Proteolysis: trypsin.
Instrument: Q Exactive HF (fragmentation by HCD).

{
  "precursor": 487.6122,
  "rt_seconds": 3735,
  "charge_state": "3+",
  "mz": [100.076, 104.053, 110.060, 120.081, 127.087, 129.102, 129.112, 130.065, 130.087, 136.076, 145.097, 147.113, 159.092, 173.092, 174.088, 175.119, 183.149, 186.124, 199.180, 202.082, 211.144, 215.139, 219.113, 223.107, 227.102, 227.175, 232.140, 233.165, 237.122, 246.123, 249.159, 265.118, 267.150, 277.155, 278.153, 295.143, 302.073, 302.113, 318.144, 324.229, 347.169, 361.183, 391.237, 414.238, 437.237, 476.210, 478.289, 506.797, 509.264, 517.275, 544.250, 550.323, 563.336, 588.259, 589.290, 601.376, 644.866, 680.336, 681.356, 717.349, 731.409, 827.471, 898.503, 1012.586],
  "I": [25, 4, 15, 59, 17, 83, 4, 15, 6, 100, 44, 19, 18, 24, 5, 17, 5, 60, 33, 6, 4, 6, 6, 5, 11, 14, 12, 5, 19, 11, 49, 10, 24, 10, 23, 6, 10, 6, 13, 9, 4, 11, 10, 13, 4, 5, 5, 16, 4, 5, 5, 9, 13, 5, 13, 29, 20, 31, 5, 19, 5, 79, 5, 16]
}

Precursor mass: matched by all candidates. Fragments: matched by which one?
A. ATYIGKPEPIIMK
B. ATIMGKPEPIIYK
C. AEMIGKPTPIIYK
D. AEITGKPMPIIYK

A
Matched fragment ions of the b and y series: 13 for A, 3 for B, 1 for C and 1 for D.

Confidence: confident
Marked peaks: [(147.113, "y1"), (278.153, "y2"), (391.237, "y3"), (601.376, "y5"), (827.471, "y7"), (414.238, "y7++"), (478.289, "y8++"), (1012.586, "y9"), (506.797, "y9++"), (563.336, "y10++"), (644.866, "y11++"), (173.092, "b2"), (731.409, "b7"), (129.102, "y1-H2O"), (130.087, "y1-NH3"), (318.144, "b3-H2O"), (145.097, "a2"), (324.229, "internal-PII"), (437.237, "internal-PEPI"), (550.323, "internal-PEPII"), (104.053, "immonium M"), (136.076, "immonium Y")]